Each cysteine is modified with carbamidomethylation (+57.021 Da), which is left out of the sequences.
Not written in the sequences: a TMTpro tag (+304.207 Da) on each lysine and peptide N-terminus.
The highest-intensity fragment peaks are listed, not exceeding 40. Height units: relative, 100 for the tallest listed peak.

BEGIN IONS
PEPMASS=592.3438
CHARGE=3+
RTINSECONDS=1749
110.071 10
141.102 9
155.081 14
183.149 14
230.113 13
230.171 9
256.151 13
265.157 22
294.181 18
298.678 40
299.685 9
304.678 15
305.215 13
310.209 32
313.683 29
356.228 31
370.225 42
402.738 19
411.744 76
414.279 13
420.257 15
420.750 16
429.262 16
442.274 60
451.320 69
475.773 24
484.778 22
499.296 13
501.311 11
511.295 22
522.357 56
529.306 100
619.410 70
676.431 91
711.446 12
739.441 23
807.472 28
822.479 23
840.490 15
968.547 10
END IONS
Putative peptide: HSPLTQMGPAK
How sure: almost certain
Formula: C66[13C]14H133N17[15N]4O21S
Monoisotopic mass: 1774.0057 Da
Mass error: +2.2 ppm
Cleavages seen: 10 of 10
Protein's organism: Homo sapiens
Measured neutral mass: 1774.010 Da
Peak labels:
110.071	Imm-H
155.081	internal-GP
230.113	internal-TQ
256.151	b2-H2O++
265.157	b2++
304.678	b3-H2O++
305.215	cleaved tag
310.209	y3++
313.683	b3++
370.225	b4++
411.744	b5-H2O++
414.279	a1+
420.750	b5++
442.274	b1+
451.320	y1+
475.773	b6-H2O++
484.778	b6++
501.311	a2+
511.295	b2-H2O+
522.357	y2+
529.306	b2+
619.410	y3+
676.431	y4+
711.446	a4+
739.441	b4+
807.472	y5+
822.479	b5-H2O+
840.490	b5+
968.547	b6+

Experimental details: Sample origin: Homo sapiens. Sample conditions: material: cells. Enzymatic digestion was performed using trypsin. Fragmentation | HCD.